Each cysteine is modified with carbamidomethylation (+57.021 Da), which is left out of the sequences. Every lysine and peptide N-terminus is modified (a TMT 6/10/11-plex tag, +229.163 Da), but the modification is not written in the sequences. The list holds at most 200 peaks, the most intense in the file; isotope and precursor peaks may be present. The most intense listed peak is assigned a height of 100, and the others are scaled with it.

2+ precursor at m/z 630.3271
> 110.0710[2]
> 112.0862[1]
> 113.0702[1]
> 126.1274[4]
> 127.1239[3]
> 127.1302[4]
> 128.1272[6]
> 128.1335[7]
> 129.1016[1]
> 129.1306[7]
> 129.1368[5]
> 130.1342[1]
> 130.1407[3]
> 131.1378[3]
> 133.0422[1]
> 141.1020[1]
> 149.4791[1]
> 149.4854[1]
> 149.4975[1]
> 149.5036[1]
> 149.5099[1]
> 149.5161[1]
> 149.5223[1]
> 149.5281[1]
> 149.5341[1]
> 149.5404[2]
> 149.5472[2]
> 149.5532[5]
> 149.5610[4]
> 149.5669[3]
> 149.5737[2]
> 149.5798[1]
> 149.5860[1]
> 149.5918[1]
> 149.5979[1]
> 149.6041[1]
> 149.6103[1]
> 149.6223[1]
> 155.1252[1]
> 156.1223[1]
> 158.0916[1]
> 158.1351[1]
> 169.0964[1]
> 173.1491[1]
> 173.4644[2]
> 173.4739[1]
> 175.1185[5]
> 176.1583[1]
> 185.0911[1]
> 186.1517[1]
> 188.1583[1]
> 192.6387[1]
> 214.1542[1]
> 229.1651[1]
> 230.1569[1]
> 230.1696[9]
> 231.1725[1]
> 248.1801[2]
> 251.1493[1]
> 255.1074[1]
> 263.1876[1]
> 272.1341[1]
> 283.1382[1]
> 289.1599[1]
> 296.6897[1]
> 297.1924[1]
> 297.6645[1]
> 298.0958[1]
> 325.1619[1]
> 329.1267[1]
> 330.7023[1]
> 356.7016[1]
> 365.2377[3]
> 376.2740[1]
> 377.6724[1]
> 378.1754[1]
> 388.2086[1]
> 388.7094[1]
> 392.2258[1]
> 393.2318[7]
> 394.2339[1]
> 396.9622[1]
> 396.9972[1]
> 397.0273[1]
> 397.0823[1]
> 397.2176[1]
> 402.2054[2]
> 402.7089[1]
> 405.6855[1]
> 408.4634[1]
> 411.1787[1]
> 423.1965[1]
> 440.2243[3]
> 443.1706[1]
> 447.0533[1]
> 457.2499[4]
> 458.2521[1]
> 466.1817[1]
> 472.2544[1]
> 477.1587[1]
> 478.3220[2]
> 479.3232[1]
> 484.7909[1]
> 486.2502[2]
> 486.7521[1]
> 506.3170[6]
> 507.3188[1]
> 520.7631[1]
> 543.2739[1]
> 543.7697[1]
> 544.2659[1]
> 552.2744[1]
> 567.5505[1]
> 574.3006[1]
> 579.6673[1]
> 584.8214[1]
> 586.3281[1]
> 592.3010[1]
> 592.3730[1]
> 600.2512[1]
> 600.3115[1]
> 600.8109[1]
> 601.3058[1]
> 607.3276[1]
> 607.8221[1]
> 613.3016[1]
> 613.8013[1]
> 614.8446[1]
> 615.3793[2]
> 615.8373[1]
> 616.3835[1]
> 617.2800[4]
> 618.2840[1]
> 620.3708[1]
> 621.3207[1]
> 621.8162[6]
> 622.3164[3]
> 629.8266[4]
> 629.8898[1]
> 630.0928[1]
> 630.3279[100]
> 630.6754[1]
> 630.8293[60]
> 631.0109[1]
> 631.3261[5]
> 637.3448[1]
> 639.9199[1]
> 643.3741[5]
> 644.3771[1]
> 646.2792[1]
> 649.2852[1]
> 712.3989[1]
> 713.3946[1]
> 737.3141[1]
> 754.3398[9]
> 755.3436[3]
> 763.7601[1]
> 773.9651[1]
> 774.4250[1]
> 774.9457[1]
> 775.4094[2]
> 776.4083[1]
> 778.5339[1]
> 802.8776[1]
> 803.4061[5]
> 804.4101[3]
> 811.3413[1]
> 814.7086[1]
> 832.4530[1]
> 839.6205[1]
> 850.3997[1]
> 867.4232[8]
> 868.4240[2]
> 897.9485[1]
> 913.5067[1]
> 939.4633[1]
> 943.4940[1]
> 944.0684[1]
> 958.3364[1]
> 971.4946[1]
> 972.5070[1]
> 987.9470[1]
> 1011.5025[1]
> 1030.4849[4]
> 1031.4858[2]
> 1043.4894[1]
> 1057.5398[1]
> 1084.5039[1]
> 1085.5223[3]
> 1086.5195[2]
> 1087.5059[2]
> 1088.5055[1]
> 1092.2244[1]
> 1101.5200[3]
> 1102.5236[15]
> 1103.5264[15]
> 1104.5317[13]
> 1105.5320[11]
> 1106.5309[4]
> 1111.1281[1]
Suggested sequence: YIHCPANR
Confidence: very strong, 99%
Elemental formula: C52[13C]4H87N16[15N]O14S
Calculated mass: 1258.6444 Da
Precursor mass error: -3.7 ppm
Explained intensity: 68%
Bonds covered: 6 of 7
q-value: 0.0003
Protein: Carbohydrate kinase PfkB domain-containing protein (CTHT_0065770, G0SGB9)
Fragment assignments: 110.07 is imm(H); 112.09 is imm(R-NH3); 126.13 is reporter ion; 127.12 is reporter ion; 127.13 is reporter ion; 128.13 is reporter ion; 128.13 is reporter ion; 129.13 is reporter ion; 129.14 is reporter ion; 130.13 is reporter ion; 130.14 is reporter ion; 131.14 is reporter ion; 133.04 is imm(C(cam)); 141.10 is int(PA-CO); 158.09 is y1-NH3; 169.10 is int(PA); 175.12 is y1; 230.17 is whole tag; 231.17 is whole tag iso1; 251.15 is int(IH); 272.13 is y2-NH3; 283.14 is int(PAN); 289.16 is y2; 298.10 is int(HC); 329.13 is int(CPA); 365.24 is a1; 377.67 is y6(2+); 378.18 is y6(2+) iso1; 393.23 is b1; 394.23 is b1 iso1; 402.21 is b4(2+); 402.71 is b4(2+) iso1; 411.18 is int(IHC); 440.22 is y4-NH3; 443.17 is int(CPAN); 457.25 is y4; 458.25 is y4 iso1; 466.18 is int(HCPA); 478.32 is a2; 479.32 is a2 iso1; 486.25 is b6(2+); 486.75 is b6(2+) iso1; 506.32 is b2; 507.32 is b2 iso1; 543.27 is b7(2+); 600.25 is y5-NH3; 615.38 is a3; 616.38 is a3 iso1; 617.28 is y5; 618.28 is y5 iso1; 621.32 is precursor-H2O(2+); 621.82 is precursor-NH3(2+); 622.32 is precursor-NH3(2+) iso1; 630.33 is precursor(2+); 630.83 is precursor(2+) iso1; 631.33 is precursor(2+) iso2; 643.37 is b3; 644.38 is b3 iso1; 737.31 is y6-NH3; 754.34 is y6; 755.34 is y6 iso1; 775.41 is a4; 776.41 is a4 iso1; 803.41 is b4; 804.41 is b4 iso1; 850.40 is y7-NH3; 867.42 is y7; 868.42 is y7 iso1; 943.49 is a6; 971.49 is b6

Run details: The sample comes from Thermochaetoides thermophila. The sample: strain: CGMCC 3.17990; material: mycelium; medium: CCM medium; time: 3 days growth; temperature: 30, 50 and 55 °C mixed in one TMT set; fraction: 1. The digest was prepared with trypsin. Instrument: Q Exactive Plus (fragmentation by HCD).